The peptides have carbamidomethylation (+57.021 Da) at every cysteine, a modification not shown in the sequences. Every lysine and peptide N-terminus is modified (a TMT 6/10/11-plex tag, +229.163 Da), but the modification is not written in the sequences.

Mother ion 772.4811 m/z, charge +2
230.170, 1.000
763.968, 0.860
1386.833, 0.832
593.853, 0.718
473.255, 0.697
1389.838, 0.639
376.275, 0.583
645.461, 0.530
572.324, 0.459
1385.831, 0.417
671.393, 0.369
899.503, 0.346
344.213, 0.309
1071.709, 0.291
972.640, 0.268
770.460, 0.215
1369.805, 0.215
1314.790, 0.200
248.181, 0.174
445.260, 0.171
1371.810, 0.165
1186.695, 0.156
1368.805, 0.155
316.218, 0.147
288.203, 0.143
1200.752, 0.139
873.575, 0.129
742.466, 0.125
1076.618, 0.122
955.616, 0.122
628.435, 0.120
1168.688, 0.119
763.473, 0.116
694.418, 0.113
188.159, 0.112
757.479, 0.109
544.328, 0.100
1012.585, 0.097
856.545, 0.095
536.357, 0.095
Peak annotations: {"cleaved tag": 230.170, "a1": 316.218, "b1": 344.213, "y1": 376.275, "a2": 445.260, "b2": 473.255, "y7++": 536.357, "a3": 544.328, "b3": 572.324, "y3-NH3": 628.435, "y3": 645.461, "b4": 671.393, "a5": 742.466, "y4-NH3": 757.479, "precursor-H2O++": 763.473, "precursor-NH3++": 763.968, "b5": 770.460, "y5-NH3": 856.545, "y5": 873.575, "b6": 899.503, "y6-NH3": 955.616, "y6": 972.640, "b7": 1012.585, "y7": 1071.709, "b8": 1168.688, "y8": 1200.752}
Peptide call: NEVVVELRK
Certainty: 99%
Modifications: only the fixed ones
Chemical formula: C63[13C]8H124N16[15N]2O19
Explained intensity: 65%
Observed mass: 1542.948 Da

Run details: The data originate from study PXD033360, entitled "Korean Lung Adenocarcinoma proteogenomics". The sample was taken from Homo sapiens. Experimental condition: material: lung tissue; clinical group: never-smoker lung adenocarcinoma without EGFR or ALK alteration; extract: tryptic peptides, high-pH reversed-phase fraction, global proteome; fraction: 20. Proteolysis was carried out with trypsin. Data were collected with HCD fragmentation on Q Exactive.